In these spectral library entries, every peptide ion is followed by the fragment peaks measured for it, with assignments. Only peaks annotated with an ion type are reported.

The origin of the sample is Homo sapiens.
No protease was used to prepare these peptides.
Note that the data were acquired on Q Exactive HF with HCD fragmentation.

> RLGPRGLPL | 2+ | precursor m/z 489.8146
70.0658=42 (immonium P);
86.0971=76 (immonium L/I);
132.1021=25 (y1);
229.1550=100 (y2);
290.6874=22 (b5^2);
319.1988=10 (b6^2);
375.7409=28 (b7^2);
480.8090=10 (precursor-H2O^2);
481.3014=98 (precursor-NH3^2);
620.3644=12 (b6-NH3);
709.4375=15 (y7);
733.4471=48 (b7-NH3);
822.5217=20 (y8)
Probability correct: 99%